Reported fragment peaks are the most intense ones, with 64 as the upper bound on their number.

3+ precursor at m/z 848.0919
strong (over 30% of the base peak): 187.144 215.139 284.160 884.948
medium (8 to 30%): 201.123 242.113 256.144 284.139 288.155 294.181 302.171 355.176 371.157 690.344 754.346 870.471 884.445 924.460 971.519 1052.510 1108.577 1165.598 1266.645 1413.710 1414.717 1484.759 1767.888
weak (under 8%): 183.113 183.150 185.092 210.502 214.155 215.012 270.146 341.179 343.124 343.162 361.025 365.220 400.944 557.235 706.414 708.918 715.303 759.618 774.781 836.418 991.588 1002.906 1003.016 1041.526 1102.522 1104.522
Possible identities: {"TLSLSASDPWAFGTHTSLGFTAFK": "very likely, 90%"}
Chemical formula: C118H172N28O35
Monoisotopic mass: 2541.2540 Da
Bonds covered: 11 of 23
Protein match: Outer membrane protein assembly factor BamA (CT0266, Q8KFQ6)
Taxon: Chlorobaculum tepidum
Neutral mass: 2541.254 Da
Order taken from the database: T1-L2, L4-D8, P9-W10, G13-T14, S17-T21, F23-K24
What each peak is:
ion	m/z
y2	294.181
y3	365.220
y3²⁺	183.113
y8	870.471
y9	971.519
y10	1108.577
y12	1266.645
y13	1413.710
y14	1484.759
y16	1767.888
y16²⁺	884.445
b2	215.139
b3	302.171
b3-H2O	284.160
a2	187.144
int LS	201.123
int PW-CO	256.144
int SLS-H2O	270.146
int PW	284.139
int SLS	288.155
int PWA	355.176
int ASDP	371.157
y16²⁺ iso1	884.948
y13 iso1	1414.717
Likely also present: HLGFPASVDQLPIGEIDPM(ox)FSEK [z=3] - y6 754.346, b9 924.460, b10 1052.510, b11 1165.598

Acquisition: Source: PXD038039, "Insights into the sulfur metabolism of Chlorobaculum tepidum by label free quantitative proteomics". The sample is from Chlorobaculum tepidum TLS. Conditions of this sample: material: whole cell lysate; time: 20 hours post incubation. Digestion enzyme: trypsin. Fragmentation was carried out by HCD.